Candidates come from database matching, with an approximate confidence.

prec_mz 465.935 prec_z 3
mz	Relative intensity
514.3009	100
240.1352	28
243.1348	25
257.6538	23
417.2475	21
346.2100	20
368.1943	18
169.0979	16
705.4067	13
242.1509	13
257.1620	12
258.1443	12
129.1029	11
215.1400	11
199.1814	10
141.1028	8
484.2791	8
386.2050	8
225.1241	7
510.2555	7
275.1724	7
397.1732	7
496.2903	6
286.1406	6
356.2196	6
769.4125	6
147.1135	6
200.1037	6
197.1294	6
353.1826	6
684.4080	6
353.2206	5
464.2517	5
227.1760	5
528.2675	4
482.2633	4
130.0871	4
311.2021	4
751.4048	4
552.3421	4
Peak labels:
129.1029	y1-H2O
130.0871	y1-NH3
141.1028	int. PA-CO
147.1135	y1
169.0979	int. PA
200.1037	int. AQ
215.1400	a2
225.1241	b2-H2O
240.1352	int. PAA
242.1509	int. IQ
243.1348	b2
257.1620	y2-H2O
257.6538	y5^2
258.1443	y2-NH3
275.1724	y2
286.1406	int. LDG
346.2100	y3
353.2206	int. LPAA
356.2196	b3
368.1943	int. PAAQ
417.2475	y4
484.2791	b4
514.3009	y5
684.4080	y7
751.4048	b7-H2O
769.4125	b7
Suggested sequence: LEIQLDGLPAAQK
Match confidence: near certain, 99%
Modified residues: none
Chemical formula: C62H106N16O20
Calculated monoisotopic mass: 1394.7769 Da
Share of listed intensity explained: 82%
Organism: Homo sapiens
Residues the ladder does not order: L1-E2, L5-D6

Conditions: Sample from Homo sapiens. Protein cleavage by trypsin. Dissociation method: HCD.